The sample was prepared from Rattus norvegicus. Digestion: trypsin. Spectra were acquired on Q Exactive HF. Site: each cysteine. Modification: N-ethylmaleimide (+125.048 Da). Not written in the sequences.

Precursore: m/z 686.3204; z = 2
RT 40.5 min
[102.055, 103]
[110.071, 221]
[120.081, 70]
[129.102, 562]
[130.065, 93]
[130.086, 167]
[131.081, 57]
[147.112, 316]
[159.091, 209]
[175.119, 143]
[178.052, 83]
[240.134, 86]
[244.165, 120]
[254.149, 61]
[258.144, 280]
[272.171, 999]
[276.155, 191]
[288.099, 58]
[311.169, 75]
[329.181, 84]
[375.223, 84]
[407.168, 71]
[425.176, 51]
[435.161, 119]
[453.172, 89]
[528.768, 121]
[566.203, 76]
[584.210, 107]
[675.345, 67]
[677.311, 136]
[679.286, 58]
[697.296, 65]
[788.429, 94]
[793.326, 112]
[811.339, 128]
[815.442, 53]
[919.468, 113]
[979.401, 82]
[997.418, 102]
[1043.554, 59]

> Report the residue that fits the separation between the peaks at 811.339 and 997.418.
The gap equals 186.079 and corresponds to tryptophan (W), which has a residue mass of 186.079.

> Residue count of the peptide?
A total of 11 residues.

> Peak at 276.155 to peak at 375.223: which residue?
Gap of 99.068 observed, consistent with residue mass 99.068 for valine (V).

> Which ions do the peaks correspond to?
y1 +K at 147.11; y2 +E at 276.16; y3 +V at 375.22; y5 +NW at 675.35; y6 +I at 788.43; y7 +M at 919.47; y8 2+ +H at 528.77; b4 at 453.17; b5 +M at 584.21; b6 +I at 697.30; b7 +N at 811.34; b8 +W at 997.42; y1-H2O at 129.10; y1-NH3 at 130.09; y2-H2O at 258.14; b4-H2O at 435.16; b5-H2O at 566.20; b6-H2O at 679.29; b7-H2O at 793.33; b8-H2O at 979.40; a1 at 102.06; a4 at 425.18; parent-H2O 2+ at 677.31; imm(H) at 110.07; imm(W) at 159.09

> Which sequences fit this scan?
EGEHMINWVEK
Assignment confidence: 99%

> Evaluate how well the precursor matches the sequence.
A theoretical m/z of 686.3217 puts the error at -1.9 ppm.

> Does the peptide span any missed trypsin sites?
There are none.

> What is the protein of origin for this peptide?
ATP synthase peripheral stalk subunit b, mitochondrial (Atp5pb, P19511), residues 211 to 221; the same sequence is also encoded elsewhere (other genes: 1).